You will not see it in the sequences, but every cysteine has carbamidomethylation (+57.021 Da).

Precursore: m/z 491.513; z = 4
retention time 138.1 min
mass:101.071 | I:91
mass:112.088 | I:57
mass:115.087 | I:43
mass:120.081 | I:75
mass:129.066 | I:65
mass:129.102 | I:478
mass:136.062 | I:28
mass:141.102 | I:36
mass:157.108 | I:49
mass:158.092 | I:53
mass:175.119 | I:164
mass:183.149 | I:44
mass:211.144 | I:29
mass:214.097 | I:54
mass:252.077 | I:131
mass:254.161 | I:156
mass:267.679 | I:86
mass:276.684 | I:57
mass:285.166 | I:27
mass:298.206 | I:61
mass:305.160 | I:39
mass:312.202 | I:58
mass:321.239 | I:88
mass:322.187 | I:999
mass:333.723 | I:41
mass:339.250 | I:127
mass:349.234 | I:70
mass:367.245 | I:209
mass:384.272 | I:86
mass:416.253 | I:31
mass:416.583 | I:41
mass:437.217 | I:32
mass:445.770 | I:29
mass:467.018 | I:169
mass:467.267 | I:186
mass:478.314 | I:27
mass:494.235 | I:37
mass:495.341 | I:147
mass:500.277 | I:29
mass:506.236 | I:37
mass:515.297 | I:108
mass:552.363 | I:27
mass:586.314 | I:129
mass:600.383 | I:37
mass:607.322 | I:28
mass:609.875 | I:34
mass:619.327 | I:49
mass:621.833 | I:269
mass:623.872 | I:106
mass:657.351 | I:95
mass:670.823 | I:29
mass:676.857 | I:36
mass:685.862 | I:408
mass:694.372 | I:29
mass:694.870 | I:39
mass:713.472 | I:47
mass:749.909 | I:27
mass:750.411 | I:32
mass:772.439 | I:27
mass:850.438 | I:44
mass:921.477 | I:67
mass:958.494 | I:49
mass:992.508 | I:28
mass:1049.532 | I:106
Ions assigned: [(175.119, "y1"), (322.187, "y2"), (437.217, "y3"), (670.823, "y11^2+"), (254.161, "b2"), (367.245, "b3"), (495.341, "b4"), (552.363, "b5"), (276.684, "b5^2+"), (312.202, "b6^2+"), (623.872, "b12^2+"), (416.253, "b12^3+"), (157.108, "y1-H2O"), (158.092, "y1-NH3"), (305.160, "y2-NH3"), (506.236, "y4-H3PO4"), (619.327, "y5-H3PO4"), (958.494, "y8-H3PO4"), (586.314, "y10-H3PO4^2+"), (621.833, "y11-H3PO4^2+"), (657.351, "y12-H3PO4^2+"), (685.862, "y13-H3PO4^2+"), (749.909, "y14-H3PO4^2+"), (349.234, "b3-H2O"), (478.314, "b4-NH3"), (267.679, "b5-H2O^2+"), (445.770, "b9-NH3^2+"), (772.439, "b15-H3PO4^2+"), (339.250, "a3"), (467.018, "precursor-H3PO4^4+"), (101.071, "GA-CO internal"), (129.066, "GA internal"), (183.149, "PI-CO internal"), (211.144, "PI internal"), (285.166, "AGR internal"), (112.088, "imm(R-NH3)"), (120.081, "imm(F)"), (416.583, "b12^3+ isotope"), (467.267, "precursor-H3PO4^4+ isotope"), (750.411, "y14-H3PO4^2+ isotope")]
Best match: RPIKGAAGRPLELS(ph)DFR - near certain
PTMs: phosphorylation on S14; Molecular formula: C83H140N27O26P; Matched intensity: 72%; Cleavages seen: 9 of 16; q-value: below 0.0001; From protein: Lamina-associated polypeptide 2, isoforms beta/gamma (TMPO, P42167); Position in protein: 365-381; Species: Homo sapiens; Observed mass: 1962.023 Da; Residues whose order the peaks leave open: R1-P2, A7-E12, L13-S14

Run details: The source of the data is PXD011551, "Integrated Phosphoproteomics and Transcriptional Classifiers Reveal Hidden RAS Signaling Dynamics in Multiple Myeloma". Origin (species): Homo sapiens. Recorded for this sample: health: multiple myeloma; strain: MM.1S; extract: phosphopeptide enrichment (Fe3+-IMAC). Peptides were generated by digestion with trypsin. Which instrument and fragmentation? Q Exactive Plus and HCD.